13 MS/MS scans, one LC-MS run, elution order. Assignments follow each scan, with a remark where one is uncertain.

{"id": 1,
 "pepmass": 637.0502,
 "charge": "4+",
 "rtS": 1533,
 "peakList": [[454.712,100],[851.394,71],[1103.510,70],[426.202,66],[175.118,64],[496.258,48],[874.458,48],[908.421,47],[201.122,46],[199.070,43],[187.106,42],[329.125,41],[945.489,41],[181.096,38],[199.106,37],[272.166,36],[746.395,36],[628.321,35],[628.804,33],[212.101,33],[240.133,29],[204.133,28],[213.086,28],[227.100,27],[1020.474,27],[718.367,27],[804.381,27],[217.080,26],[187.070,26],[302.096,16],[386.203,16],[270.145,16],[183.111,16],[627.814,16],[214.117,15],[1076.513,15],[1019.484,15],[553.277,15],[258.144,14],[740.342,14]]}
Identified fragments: -
Peptide call: not identified

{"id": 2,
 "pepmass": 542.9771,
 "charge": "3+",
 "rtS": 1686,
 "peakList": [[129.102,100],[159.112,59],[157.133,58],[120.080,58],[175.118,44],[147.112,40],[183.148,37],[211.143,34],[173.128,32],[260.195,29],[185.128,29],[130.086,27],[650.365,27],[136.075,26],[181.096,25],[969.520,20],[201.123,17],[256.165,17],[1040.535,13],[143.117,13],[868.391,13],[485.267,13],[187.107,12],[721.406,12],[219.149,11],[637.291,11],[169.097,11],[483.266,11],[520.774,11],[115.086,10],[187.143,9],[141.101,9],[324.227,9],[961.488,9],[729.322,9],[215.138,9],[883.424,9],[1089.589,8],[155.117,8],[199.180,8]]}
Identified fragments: {"y(1) +K": 147.112, "y(2) +L": 260.195, "y(8)": 961.488, "y(9) +K": 1089.589, "y(11)(2+) +PL": 650.365, "y(13)(2+) +AA": 721.406, "b(2) +AI": 185.128, "b(3) +A": 256.165, "y(1)-18": 129.102, "y(1)-17": 130.086, "a(2)": 157.133}
Peptide call: AIAAPLKESVRDDLK selected as M+1
Confidence: 90%

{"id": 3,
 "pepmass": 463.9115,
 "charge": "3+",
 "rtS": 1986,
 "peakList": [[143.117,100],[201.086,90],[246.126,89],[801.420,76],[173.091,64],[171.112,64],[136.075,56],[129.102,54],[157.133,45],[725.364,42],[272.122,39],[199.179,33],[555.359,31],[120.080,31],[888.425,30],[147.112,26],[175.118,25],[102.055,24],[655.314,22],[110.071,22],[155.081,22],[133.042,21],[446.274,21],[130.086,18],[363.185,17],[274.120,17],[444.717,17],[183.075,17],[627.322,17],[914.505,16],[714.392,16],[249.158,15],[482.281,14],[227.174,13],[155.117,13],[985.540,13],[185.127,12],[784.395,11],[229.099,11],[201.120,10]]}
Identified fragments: {"y(1) +R": 175.118, "y(4) +HVA": 482.281, "y(7) +GGE": 725.364, "y(7)(2+)": 363.185, "y(8) +Y": 888.425, "y(8)(2+)": 444.717, "b(2) +C(+57.02)L": 274.120, "a(1)": 133.042, "a(2)": 246.126, "immonium E": 102.055, "immonium H": 110.071, "immonium Y": 136.075}
Peptide call: C(+57.02)LILYGGEHVAR selected as M+2
Confidence: 80%

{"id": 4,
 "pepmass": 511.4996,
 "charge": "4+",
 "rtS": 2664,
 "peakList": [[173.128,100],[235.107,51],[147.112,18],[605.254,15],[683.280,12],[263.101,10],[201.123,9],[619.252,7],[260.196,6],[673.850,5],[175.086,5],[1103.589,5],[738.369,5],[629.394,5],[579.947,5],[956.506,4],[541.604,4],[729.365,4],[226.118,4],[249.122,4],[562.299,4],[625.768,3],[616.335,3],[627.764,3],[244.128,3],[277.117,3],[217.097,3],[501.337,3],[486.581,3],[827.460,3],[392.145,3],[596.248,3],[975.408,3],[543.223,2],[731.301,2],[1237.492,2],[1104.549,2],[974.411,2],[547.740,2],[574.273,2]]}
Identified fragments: {"y(1) +K": 147.112, "y(2) +I": 260.196, "y(4) +QL": 501.337, "y(6) +GA": 629.394, "b(2) +SI": 201.123, "b(9)-17(2+)": 547.740, "a(2)": 173.128, "internal-DF-28": 235.107, "internal-DK": 244.128, "internal-FE-28": 249.122, "internal-DF": 263.101, "internal-FE": 277.117, "internal-DFE": 392.145}
Peptide call: SIDFEDKFED(+57.02)MGAQLIK
Confidence: 5%
Competing matches: SID(+57.02)FEDKFEDMGAQLIK, probability 5%; SIDFED(+57.02)KFEDMGAQLIK, probability 5%; SIDFE(+57.02)DKFEDMGAQLIK, probability 5%
Localization is not certain.

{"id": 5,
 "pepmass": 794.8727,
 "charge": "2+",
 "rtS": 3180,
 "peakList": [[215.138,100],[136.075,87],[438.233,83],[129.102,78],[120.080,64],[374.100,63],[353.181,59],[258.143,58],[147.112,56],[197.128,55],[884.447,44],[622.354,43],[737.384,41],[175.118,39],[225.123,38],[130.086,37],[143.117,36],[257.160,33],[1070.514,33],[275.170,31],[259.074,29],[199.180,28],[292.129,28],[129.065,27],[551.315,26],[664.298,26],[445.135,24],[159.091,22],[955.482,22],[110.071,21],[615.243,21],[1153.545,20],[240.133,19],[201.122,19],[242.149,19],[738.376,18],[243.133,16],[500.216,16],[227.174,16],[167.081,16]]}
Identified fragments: {"y(1) +K": 147.112, "y(2) +Q": 275.170, "y(3) +Y": 438.233, "y(4) +L": 551.315, "y(5) +A": 622.354, "y(6) +D": 737.384, "y(7) +F": 884.447, "y(8) +A": 955.482, "y(9) +D": 1070.514, "b(2) +EI": 243.133, "y(1)-18": 129.102, "y(1)-17": 130.086, "y(2)-18": 257.160, "y(2)-17": 258.143, "y(10)-64": 1153.545, "y(11)-18(2+)": 664.298, "b(2)-18": 225.123, "b(3)-18": 353.181, "b(4)-18": 500.216, "b(5)-18": 615.243, "a(2)": 215.138, "internal-IQ": 242.149, "internal-YQ": 292.129, "immonium F": 120.080, "immonium Y": 136.075}
Peptide call: EIQM(+15.99)DAFDALYQK selected as M+1
Confidence: 99%

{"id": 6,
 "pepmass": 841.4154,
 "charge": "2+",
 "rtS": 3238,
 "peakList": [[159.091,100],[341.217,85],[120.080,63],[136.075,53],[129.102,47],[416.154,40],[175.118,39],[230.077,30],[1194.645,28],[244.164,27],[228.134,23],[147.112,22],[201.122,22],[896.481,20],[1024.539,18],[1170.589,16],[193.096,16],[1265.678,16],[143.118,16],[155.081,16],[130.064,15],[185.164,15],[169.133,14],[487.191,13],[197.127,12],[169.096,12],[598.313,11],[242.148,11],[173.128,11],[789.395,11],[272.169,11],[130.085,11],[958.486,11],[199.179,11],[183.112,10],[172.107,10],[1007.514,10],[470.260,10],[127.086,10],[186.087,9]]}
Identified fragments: {"y(1) +K": 147.112, "y(2) +P": 244.164, "y(3) +P": 341.217, "y(4) +E": 470.260, "y(5) +Q": 598.313, "y(8) +NAL": 896.481, "y(9) +Q": 1024.539, "y(11) +GI": 1194.645, "y(12) +A": 1265.678, "b(2) +ND": 230.077, "b(3) +W": 416.154, "b(4) +A": 487.191, "y(1)-18": 129.102, "y(1)-17": 130.085, "y(9)-17": 1007.514, "internal-NA": 186.087, "internal-IQ": 242.148, "immonium W": 159.091}
Peptide call: NDWAGIQNALQEPPK selected as M+1
Confidence: 90%

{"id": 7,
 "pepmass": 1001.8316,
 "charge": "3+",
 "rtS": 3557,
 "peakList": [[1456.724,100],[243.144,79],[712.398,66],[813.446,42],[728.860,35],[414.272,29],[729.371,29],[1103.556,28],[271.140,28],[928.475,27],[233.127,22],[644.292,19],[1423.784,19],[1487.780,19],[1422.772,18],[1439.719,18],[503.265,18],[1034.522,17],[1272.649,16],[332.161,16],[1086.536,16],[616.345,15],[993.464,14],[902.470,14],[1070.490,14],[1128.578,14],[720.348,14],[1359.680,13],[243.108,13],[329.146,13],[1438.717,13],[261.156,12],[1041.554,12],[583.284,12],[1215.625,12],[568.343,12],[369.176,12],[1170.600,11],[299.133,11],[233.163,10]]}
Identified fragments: {"y(4)": 414.272, "y(7) +PNS": 712.398, "y(8) +T": 813.446, "y(9) +D": 928.475, "y(10) +L": 1041.554, "y(11) +S": 1128.578, "y(12) +S": 1215.625, "y(13) +G": 1272.649, "y(14) +S": 1359.680, "y(15) +P": 1456.724, "y(15)(2+)": 728.860, "b(2) +IF": 261.156, "b(4) +NQ": 503.265, "b(5) +L": 616.345, "b(8) +TGQ": 902.470, "b(11) +SGG": 1103.556, "y(15)-18": 1438.717, "y(15)-17": 1439.719, "y(15)-17(2+)": 720.348, "b(11)-17": 1086.536, "a(2)": 233.163, "internal-NQ": 243.108, "internal-PNS": 299.133, "internal-PSGS": 329.146, "internal-PYA": 332.161}
Peptide call: IFNQLTGQSGGPYAIPSGSSLDTPNSPAVK
Confidence: 90%

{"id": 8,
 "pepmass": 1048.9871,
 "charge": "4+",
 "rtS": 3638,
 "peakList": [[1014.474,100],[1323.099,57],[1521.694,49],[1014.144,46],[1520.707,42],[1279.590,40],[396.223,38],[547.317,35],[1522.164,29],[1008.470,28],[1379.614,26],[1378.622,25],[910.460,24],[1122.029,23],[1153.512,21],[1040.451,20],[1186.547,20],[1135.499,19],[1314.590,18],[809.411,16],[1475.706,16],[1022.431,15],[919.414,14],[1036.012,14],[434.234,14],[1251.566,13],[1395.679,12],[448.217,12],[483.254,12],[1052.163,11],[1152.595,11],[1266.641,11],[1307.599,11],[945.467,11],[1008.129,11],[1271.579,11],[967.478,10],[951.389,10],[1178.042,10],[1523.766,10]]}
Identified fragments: {"y(4)": 434.234, "y(5) +I": 547.317, "y(7) +FD": 809.411, "y(8) +T": 910.460, "y(10) +NK": 1152.595, "y(11) +N": 1266.641, "y(12) +E": 1395.679, "y(13) +K": 1523.766, "y(17)(2+)": 1036.012, "y(19)(2+) +GD": 1122.029, "y(20)(2+) +E": 1186.547, "y(22)(2+) +GE": 1279.590, "y(23)(2+) +S": 1323.099, "y(27)(2+)": 1520.707, "y(27)(3+)": 1014.144, "b(12)": 1153.512, "b(14) +PG": 1307.599, "y(20)-17(2+)": 1178.042, "y(23)-17(2+)": 1314.590, "y(24)-17(2+)": 1378.622, "b(10)-18": 951.389, "b(11)-18": 1022.431, "b(12)-18": 1135.499, "internal-PGLQ": 396.223, "internal-PGLQS": 483.254, "y(27)(3+) M+1": 1014.474}
Peptide call: GGTTGYDM(+15.99)AVALPGLQSGEEGDD(+57.02)DLFKENNKTFDITTGR
Confidence: 15%
Competing matches: GGTTGYDM(+15.99)AVALPGLQSGEEGDDD(+57.02)LFKENNKTFDITTGR, probability 15%
Localization is not certain.

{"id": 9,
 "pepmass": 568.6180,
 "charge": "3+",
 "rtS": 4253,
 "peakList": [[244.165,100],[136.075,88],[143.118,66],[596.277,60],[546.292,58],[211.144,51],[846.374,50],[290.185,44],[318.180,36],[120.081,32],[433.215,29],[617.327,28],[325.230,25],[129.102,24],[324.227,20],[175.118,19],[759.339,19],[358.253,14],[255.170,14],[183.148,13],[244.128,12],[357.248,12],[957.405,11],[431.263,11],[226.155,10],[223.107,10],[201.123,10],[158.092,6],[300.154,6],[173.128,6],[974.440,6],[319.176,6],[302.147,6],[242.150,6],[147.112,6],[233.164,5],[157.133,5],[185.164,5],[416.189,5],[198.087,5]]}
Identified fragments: {"y(1) +R": 175.118, "y(3) +SG": 319.176, "y(4) +N": 433.215, "y(5) +Y": 596.277, "y(6) +Y": 759.339, "y(7) +S": 846.374, "y(8) +Q": 974.440, "b(2) +(+57.02)-IF": 318.180, "b(3) +L": 431.263, "b(4) +D": 546.292, "b(5) +A": 617.327, "y(1)-17": 158.092, "y(3)-17": 302.147, "y(4)-17": 416.189, "y(8)-17": 957.405, "a(1)": 143.118, "a(2)": 290.185, "internal-LQ": 242.150, "internal-LDA": 300.154, "immonium F": 120.081, "immonium Y": 136.075}
Peptide call: (+57.02)-IFLDALQSYYNSGR
Confidence: 75%

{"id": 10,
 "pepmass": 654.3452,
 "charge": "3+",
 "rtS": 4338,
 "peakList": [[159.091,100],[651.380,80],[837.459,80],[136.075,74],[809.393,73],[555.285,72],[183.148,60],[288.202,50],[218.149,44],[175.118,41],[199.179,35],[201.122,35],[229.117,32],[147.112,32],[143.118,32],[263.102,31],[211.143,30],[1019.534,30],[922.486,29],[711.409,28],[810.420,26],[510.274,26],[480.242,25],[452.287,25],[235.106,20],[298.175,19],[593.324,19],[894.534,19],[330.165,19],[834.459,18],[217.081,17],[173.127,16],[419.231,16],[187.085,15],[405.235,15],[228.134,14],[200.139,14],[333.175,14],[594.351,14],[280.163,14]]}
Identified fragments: {"y(1) +K": 147.112, "y(2) +A": 218.149, "y(3) +D": 333.175, "y(4) +F": 480.242, "y(5) +L": 593.324, "y(7) +SE": 809.393, "y(8) +L": 922.486, "y(9) +P": 1019.534, "y(9)(2+)": 510.274, "y(2)-18": 200.139, "y(2)-17": 201.122, "internal-PLS-18": 280.163, "internal-PLS": 298.175, "internal-LSE": 330.165, "immonium W": 159.091}
Peptide call: LAM(+57.02)LAAAGWPLSELFDAK
Confidence: 15%
Competing matches: (+57.02)-LAMLAAAGWPLSELFDAK, probability 10%
Localization is not certain.

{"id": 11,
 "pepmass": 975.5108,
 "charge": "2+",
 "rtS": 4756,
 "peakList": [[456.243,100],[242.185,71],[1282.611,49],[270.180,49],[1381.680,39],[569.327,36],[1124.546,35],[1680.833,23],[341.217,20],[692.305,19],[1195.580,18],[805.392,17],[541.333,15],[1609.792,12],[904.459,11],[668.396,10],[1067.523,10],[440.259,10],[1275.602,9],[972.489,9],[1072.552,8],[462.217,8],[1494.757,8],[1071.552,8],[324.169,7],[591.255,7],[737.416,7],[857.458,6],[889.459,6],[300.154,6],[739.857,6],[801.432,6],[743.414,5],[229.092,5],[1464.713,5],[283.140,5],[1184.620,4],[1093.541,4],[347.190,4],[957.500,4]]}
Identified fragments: {"y(3) +AEK": 347.190, "y(4) +D": 462.217, "y(5) +E": 591.255, "y(6) +T": 692.305, "y(7) +L": 805.392, "y(8) +V": 904.459, "y(9) +Y": 1067.523, "y(10) +G": 1124.546, "y(11) +A": 1195.580, "y(12) +S": 1282.611, "y(13) +V": 1381.680, "y(14) +I": 1494.757, "y(15) +D": 1609.792, "y(16) +A": 1680.833, "b(2) +(+57.02)-VL": 270.180, "b(3) +A": 341.217, "b(4) +D": 456.243, "b(5) +I": 569.327, "b(6) +V": 668.396, "b(7)-18": 737.416, "a(2)": 242.185, "a(5)": 541.333, "internal-LAD": 300.154}
Peptide call: (+57.02)-VLADIVSAGYVLTEDAEK
Confidence: 70%

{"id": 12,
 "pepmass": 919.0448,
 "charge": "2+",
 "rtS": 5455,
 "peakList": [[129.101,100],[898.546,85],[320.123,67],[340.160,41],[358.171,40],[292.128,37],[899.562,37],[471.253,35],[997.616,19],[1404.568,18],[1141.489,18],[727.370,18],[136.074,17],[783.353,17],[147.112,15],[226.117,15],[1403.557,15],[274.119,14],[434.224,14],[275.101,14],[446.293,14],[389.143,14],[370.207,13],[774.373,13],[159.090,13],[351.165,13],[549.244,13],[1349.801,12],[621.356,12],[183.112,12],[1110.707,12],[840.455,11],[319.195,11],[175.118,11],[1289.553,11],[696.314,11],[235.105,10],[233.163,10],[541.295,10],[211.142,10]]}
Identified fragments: {"y(1) +K": 147.112, "y(4) +SVI": 446.293, "y(8)": 898.546, "y(9) +V": 997.616, "y(10) +L": 1110.707, "b(3) +(+57.02)-VSN": 358.171, "b(4) +L": 471.253, "b(6) +QQ": 727.370, "b(7) +L": 840.455, "y(12)-17": 1349.801, "b(2)-18": 226.117, "b(3)-18": 340.160, "a(1)": 129.101, "internal-PL": 211.142, "internal-LQQ": 370.207}
Peptide call: (+57.02)-VSNLQQLVPLLESVIK
Confidence: 40%

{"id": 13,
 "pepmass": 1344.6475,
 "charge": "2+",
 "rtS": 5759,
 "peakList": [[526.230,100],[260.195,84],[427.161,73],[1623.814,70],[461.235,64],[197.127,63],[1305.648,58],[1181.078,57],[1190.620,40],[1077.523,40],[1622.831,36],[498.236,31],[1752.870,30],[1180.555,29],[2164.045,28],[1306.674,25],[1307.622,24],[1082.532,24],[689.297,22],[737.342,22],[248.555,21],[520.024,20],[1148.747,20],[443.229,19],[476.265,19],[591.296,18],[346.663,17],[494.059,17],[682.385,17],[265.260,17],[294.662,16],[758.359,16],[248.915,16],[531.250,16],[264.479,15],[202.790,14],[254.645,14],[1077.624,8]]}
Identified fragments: {"y(2) +LK": 260.195, "y(4) +TD": 476.265, "y(5) +D": 591.296, "y(10)": 1077.523, "y(11) +L": 1190.620, "y(12) +D": 1305.648, "y(15) +GFL": 1622.831, "b(4)": 427.161, "b(5) +V": 526.230, "b(6) +Y": 689.297, "a(5)": 498.236, "internal-VP": 197.127, "internal-PVYT": 461.235, "internal-PVYTFE": 737.342}
Peptide call: C(+39.99)SVPVYTFEGFLDLGKDVSDTDLK
Confidence: 35%

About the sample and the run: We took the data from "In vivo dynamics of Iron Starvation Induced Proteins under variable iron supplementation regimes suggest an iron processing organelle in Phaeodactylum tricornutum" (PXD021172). The specimen is from Phaeodactylum tricornutum. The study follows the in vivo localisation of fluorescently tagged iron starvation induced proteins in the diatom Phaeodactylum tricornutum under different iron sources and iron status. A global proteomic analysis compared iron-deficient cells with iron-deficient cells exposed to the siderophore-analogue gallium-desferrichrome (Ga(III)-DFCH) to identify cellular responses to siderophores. The enzyme used for digestion was trypsin. Acquisition instrument: Q Exactive Plus.